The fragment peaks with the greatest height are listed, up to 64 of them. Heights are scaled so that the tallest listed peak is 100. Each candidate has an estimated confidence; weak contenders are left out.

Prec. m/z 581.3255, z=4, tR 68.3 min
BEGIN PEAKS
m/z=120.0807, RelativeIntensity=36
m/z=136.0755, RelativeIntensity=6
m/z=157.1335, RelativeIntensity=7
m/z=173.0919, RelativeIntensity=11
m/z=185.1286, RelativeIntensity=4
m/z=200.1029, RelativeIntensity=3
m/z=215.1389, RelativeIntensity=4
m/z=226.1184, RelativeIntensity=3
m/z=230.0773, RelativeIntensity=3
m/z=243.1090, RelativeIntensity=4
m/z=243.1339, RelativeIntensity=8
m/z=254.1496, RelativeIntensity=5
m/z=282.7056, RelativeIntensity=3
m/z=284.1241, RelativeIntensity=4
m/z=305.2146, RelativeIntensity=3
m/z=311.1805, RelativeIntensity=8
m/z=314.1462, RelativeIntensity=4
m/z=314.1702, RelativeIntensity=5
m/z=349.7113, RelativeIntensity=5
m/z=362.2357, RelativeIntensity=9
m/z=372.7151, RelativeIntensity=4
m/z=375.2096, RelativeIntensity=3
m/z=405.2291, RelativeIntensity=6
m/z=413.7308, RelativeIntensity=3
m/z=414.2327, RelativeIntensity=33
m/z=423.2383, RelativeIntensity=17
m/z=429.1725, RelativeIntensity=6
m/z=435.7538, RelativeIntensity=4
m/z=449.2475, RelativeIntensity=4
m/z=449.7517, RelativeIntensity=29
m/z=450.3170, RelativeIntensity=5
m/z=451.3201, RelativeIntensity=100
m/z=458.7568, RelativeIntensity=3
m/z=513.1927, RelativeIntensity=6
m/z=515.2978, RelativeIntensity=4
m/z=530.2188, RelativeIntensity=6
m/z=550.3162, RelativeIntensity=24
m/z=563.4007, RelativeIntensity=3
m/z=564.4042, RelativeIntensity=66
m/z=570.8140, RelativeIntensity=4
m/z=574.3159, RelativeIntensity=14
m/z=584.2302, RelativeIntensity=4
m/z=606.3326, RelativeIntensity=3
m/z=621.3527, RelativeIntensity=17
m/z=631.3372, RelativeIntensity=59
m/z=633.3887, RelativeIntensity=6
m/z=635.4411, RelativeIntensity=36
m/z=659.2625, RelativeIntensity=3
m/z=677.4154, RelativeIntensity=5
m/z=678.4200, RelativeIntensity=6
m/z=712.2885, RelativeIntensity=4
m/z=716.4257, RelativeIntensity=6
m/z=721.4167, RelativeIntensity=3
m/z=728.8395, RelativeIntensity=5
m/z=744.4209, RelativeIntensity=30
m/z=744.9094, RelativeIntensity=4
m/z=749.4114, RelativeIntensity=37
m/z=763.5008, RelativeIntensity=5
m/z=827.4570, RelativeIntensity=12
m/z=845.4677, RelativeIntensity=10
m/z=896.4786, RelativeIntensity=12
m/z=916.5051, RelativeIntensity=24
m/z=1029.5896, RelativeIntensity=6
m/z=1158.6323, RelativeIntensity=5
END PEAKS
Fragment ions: 451.3201 y1, 564.4042 y2, 282.7056 y2++, 635.4411 y3, 763.5008 y4, 362.2357 b1, 574.3159 b3, 631.3372 b4, 744.4209 b5, 845.4677 b6, 916.5051 b7, 1029.5896 b8, 1158.6323 b9, 827.4570 b6-H2O, 716.4257 a5, 157.1335 AL-CO internal, 173.0919 TA internal, 185.1286 AL internal, 200.1029 QA internal, 215.1389 LT internal, 230.0773 DN internal, 243.1090 NQ internal, 243.1339 LE internal, 314.1462 NQA internal, 314.1702 ALE internal, 429.1725 DNQA internal, 305.2146 whole tag
Interpretation: [TMTpro]-GPDGLTALEATDNQAIK[TMTpro]
Chance of being right: 0.99
Alternative assignments: none
Theoretical neutral mass: 2321.2724 Da
Bonds covered: 12 of 16
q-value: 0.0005
Protein: Myotrophin (Mtpn, P62774)
Protein positions: 98-114
Neutral mass: 2321.273 Da

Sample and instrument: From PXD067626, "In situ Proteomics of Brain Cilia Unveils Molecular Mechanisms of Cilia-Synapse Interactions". Origin (species): Mus musculus. Conditions of this sample: extract: streptavidin-enriched biotinylated proteins; fraction: fraction 4. Digested with trypsin. Acquired with HCD fragmentation.